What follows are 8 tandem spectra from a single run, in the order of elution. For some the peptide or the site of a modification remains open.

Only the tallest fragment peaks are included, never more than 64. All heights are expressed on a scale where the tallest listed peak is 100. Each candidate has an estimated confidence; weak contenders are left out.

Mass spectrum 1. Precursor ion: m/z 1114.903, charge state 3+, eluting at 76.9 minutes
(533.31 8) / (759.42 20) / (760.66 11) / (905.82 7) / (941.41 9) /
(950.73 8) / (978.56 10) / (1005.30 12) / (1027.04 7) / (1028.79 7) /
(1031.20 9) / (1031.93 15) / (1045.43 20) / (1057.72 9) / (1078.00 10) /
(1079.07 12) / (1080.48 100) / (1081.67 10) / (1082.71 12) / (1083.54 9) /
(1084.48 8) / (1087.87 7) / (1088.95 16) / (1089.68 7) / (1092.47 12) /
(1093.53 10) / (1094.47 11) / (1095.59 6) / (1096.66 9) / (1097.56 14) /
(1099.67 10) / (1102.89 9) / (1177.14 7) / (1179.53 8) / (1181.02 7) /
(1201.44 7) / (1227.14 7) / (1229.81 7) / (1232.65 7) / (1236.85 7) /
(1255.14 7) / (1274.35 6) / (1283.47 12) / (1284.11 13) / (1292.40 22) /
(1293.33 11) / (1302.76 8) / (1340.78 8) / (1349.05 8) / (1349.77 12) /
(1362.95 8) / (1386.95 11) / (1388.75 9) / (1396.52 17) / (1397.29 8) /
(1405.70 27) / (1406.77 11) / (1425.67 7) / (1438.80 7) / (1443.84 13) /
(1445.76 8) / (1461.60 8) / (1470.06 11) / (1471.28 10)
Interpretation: VFHLQAAC[+57.0215]EVQ[+0.9840]VSALSSAGGTENLILLEQEK
Assignment confidence: 35%
Not ruled out: VFHLQ[+0.9840]AAC[+57.0215]EVQVSALSSAGGTENLILLEQEK (prob. 25%); VFHLQAAC[+57.0215]EVQVSALSSAGGTENLILLEQEK via the M+1 peak (prob. 15%)
Fragment assignments (first sequence): y4 = 533.31 | y6 = 759.42 | y9 = 1099.67 | y12 = 1386.95 | y13 = 1443.84 | y21^2 = 1094.47 | b18^2 = 950.73 | b23^2 = 1179.53 | b27^2 = 1405.70 | y9-NH3 = 1082.71 | y13-H2O = 1425.67 | b24-H2O^2 = 1227.14 | y9-NH3 13C = 1083.54

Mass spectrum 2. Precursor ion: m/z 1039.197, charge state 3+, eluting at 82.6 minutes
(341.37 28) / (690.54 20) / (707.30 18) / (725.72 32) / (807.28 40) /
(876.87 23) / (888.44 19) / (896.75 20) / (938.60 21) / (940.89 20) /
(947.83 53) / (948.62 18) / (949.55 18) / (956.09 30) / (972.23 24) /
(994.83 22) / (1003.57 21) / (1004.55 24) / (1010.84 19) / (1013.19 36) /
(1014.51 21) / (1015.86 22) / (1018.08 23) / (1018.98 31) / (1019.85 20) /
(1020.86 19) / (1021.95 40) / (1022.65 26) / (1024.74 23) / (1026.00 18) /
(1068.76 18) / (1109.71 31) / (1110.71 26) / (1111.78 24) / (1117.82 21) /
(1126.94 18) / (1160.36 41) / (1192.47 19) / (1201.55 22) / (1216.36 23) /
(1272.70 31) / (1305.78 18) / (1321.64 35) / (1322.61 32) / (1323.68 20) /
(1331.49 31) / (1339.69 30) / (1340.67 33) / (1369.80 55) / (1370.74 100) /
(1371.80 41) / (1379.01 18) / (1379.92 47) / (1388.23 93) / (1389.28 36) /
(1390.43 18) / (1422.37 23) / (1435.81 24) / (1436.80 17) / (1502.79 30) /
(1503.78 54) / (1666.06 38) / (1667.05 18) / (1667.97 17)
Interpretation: TIYSEQEIFDIYYPTEQVTIQ[+0.9840]VLPPK
Assignment confidence: 35%
Not ruled out: TIYSEQEIFDIYYPTEQ[+0.9840]VTIQVLPPK (prob. 25%); TIYSEQ[+0.9840]EIFDIYYPTEQVTIQVLPPK (prob. 25%)
Taxon: Mus musculus
Fragment assignments (first sequence): y3 = 341.37 | y8 = 896.75 | y13^2 = 725.72 | y14^2 = 807.28 | y23^2 = 1369.80 | b11 = 1339.69 | b12 = 1502.79 | b13 = 1666.06 | b22^2 = 1331.49 | b23^2 = 1388.23 | b11-H2O = 1321.64 | b11-H2O 13C = 1322.61 | b13 13C = 1667.05

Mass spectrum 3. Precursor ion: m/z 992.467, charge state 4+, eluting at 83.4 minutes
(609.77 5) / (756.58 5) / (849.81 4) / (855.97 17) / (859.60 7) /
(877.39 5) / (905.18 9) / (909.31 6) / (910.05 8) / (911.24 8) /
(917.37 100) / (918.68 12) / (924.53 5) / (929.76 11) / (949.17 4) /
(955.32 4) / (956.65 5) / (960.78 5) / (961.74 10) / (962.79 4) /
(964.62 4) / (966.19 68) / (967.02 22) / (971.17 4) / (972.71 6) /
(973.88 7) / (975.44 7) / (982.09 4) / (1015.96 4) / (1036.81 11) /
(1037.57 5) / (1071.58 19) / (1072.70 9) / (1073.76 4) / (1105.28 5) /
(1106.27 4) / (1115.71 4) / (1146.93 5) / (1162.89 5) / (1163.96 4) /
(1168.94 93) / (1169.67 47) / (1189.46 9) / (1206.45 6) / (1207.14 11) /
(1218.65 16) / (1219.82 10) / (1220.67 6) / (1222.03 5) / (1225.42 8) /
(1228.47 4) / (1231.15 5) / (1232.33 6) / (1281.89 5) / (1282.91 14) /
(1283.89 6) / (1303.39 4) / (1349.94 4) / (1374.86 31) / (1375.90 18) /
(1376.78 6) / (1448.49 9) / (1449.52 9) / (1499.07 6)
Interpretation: WYIPLADLVFPSPEESEASPQVHPFPDHELEDM[+15.9949]K via the M+1 peak
Assignment confidence: 35%
Not ruled out: WYIPLADLVFPSPEESEASPQ[+0.9840]VHPFPDHELEDM[+15.9949]K (prob. 35%)
Fragment assignments (first sequence): y7 = 917.37 | y16^2 = 961.74 | y19^2 = 1105.28 | y20^2 = 1169.67 | y22^2 = 1282.91 | y24^2 = 1374.86 | y25^2 = 1448.49 | y25^3 = 966.19 | y27^3 = 1036.81 | y31^3 = 1168.94 | b7 = 859.60 | b8 = 972.71 | b9 = 1071.58 | b10 = 1218.65 | b9 13C = 1072.70 | b10 13C = 1219.82

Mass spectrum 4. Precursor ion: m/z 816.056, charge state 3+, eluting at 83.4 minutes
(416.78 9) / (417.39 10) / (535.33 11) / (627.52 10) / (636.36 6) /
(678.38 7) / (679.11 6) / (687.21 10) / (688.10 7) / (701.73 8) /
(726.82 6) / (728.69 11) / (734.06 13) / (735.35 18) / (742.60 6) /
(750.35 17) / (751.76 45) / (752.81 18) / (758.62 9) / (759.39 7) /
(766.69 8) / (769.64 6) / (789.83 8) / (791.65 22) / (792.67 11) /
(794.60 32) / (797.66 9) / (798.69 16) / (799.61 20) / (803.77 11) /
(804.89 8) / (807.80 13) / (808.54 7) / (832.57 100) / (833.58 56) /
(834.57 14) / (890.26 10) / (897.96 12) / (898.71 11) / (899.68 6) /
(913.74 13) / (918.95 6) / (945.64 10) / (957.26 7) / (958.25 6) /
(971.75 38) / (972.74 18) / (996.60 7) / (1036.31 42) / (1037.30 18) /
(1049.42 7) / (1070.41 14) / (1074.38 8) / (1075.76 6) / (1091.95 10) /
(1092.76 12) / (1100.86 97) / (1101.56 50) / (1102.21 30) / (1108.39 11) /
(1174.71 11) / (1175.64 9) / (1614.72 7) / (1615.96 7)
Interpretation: VFEEFNVDLQEELPSLWSSR plus a sodium ion in place of a proton (+21.982 Da), site not determined
Assignment confidence: 90%
Not ruled out: n/a
Fragment assignments: y4 = 535.33 | y6 = 735.35 | y7 = 832.57 | y7^2 = 416.78 | y8 = 945.64 | y9 = 1074.38 | y12^2 = 734.06 | y13^2 = 791.65 | y15^2 = 897.96 | y16^2 = 971.75 | y17^2 = 1036.31 | y18^2 = 1100.86 | b11^2 = 687.21 | b12^2 = 751.76 | b13 = 1614.72 | b13^2 = 807.80 | b17^2 = 1049.42 | b12-H2O^2 = 742.60 | y7 13C = 833.58

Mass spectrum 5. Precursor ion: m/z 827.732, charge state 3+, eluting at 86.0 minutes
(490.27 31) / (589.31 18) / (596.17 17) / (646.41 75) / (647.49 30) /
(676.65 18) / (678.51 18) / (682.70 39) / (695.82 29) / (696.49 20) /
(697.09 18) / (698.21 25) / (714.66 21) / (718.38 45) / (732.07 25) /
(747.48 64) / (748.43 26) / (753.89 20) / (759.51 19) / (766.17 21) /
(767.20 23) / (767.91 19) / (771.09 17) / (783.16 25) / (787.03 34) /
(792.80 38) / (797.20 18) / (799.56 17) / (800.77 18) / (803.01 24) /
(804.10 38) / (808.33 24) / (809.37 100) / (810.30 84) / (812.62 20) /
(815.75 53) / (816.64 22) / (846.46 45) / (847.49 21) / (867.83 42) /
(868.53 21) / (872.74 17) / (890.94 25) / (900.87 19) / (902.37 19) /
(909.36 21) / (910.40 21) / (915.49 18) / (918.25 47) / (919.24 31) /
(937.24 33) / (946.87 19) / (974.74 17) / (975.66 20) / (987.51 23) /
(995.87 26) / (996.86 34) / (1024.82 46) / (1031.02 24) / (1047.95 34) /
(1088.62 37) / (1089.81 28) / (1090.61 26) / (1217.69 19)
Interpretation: QAADM[+15.9949]ILLDDN[+0.9840]FASIVTGVEEGR
Assignment confidence: 80%
Not ruled out: n/a
Fragment assignments: y4 = 490.27 | y5 = 589.31 | y7 = 747.48 | y8 = 846.46 | b7 = 759.51 | b9 = 987.51 | b11 = 1217.69 | b12^2 = 682.70 | b13^2 = 718.38 | b16^2 = 867.83 | b19^2 = 996.86 | y6 or b6 = 646.41 | y7 13C = 748.43 | y8 13C = 847.49

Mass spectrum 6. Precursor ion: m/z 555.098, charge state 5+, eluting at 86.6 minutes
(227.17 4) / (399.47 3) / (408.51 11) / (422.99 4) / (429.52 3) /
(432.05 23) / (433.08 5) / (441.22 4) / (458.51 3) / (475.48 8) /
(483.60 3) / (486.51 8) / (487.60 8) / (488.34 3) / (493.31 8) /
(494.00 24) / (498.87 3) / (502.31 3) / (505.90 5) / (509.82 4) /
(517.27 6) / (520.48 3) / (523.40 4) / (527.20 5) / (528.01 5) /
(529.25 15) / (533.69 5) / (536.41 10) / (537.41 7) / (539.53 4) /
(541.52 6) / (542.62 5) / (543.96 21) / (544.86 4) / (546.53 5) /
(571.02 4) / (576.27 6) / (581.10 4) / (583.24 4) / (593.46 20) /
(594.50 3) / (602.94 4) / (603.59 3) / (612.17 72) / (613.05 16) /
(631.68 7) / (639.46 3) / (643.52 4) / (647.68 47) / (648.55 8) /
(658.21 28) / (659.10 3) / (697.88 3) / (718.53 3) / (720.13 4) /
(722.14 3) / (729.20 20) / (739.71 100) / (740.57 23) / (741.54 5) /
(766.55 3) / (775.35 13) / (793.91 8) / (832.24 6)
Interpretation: KPVSHSTVLC[+57.0215]IAYEVLEGLHYLNK via the M+1 peak
Assignment confidence: 65%
Not ruled out: KPVSHSTVLC[+57.0215]IAYEVLEGLHYLN[+0.9840]K (prob. 15%)
Fragment assignments (first sequence): y9^2 = 543.96 | y10^2 = 593.46 | y12^2 = 739.71 | y12^3 = 493.31 | y13^2 = 775.35 | b9^2 = 475.48 | b11^2 = 612.17 | b12^2 = 647.68 | b12^3 = 432.05 | b13^2 = 729.20

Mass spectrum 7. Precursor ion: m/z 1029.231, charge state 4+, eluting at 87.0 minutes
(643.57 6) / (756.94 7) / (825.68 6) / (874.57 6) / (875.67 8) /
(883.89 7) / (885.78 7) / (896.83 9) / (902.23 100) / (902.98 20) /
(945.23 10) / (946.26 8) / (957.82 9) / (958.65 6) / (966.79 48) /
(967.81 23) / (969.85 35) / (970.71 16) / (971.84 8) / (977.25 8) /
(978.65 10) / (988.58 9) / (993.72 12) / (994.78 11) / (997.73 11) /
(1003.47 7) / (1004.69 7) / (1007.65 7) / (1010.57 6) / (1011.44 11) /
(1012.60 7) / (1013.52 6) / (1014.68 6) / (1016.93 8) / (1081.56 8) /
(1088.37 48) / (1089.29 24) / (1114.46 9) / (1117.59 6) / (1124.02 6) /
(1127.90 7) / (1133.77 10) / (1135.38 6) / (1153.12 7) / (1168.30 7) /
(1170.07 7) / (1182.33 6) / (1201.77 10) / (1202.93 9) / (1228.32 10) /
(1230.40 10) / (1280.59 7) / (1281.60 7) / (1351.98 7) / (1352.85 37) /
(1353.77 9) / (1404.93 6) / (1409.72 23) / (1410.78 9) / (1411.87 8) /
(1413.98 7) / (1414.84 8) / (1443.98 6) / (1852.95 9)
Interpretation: LGLFQNAEMEFEPFGNLDQPDLYYEYYPHVYPGR via the M+2 peak
Assignment confidence: 45%
Not ruled out: LGLFQNAEMEFEPFGN[+0.9840]LDQPDLYYEYYPHVYPGR via the M+1 peak (prob. 20%); LGLFQN[+0.9840]AEMEFEPFGNLDQPDLYYEYYPHVYPGR via the M+1 peak (prob. 10%); LGLFQNAEMEFEPFGNLDQ[+0.9840]PDLYYEYYPHVYPGR via the M+1 peak (prob. 10%)
Taxon: Mus musculus
Fragment assignments (first sequence): y7 = 825.68 | y8 = 988.58 | y15^2 = 966.79 | y17^2 = 1088.37 | y19^2 = 1201.77 | y20^2 = 1230.40 | y22^3 = 902.23 | y30^3 = 1228.32 | b12 = 1409.72 | b17^2 = 969.85 | b10 or y9-H2O = 1133.77 | b12 13C = 1410.78

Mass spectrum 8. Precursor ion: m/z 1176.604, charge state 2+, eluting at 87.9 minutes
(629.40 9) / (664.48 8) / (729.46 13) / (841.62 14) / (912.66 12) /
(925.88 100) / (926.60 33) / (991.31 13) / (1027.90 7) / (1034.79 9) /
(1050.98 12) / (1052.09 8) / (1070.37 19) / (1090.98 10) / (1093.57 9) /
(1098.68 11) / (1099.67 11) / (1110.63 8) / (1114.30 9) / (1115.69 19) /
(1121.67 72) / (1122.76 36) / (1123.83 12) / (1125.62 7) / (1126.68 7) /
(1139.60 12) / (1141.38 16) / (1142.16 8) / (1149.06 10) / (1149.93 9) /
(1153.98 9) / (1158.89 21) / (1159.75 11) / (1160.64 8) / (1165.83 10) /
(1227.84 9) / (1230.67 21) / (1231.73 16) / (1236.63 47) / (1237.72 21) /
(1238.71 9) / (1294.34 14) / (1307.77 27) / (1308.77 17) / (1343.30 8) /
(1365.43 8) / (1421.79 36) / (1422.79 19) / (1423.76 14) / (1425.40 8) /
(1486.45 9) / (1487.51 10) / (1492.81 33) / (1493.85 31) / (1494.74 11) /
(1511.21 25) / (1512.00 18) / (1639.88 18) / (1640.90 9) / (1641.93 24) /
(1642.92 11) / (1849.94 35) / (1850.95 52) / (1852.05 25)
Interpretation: LVASMPLFANADPN[+0.9840]FVTAMLTK
Assignment confidence: 40%
Not ruled out: LVASMPLFANADPNFVTAMLTK via the M+1 peak (prob. 35%); LVASMPLFAN[+0.9840]ADPNFVTAMLTK (prob. 15%)
Taxon: Mus musculus
Fragment assignments (first sequence): y6 = 664.48 | y11 = 1237.72 | y12 = 1308.77 | y13 = 1422.79 | y14 = 1493.85 | y15 = 1640.90 | y17 = 1850.95 | y17^2 = 925.88 | b11 = 1115.69 | b12 = 1230.67 | b8-H2O = 841.62 | b9-H2O = 912.66 | b11-NH3 = 1098.68 | b12 13C = 1231.73 | y11 13C = 1238.71 | y13 13C = 1423.76 | y14 13C = 1494.74 | y17 13C = 1852.05

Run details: The material is from Mus musculus. Sample details: run type: fraction series; material: brain; extract: whole proteome, in-gel tryptic digest; fraction: 5. Proteins were subjected to digestion with trypsin. Fragment spectra were generated by CID and measured on LTQ Orbitrap. MS2 resolution: low (0.5 m/z tolerance).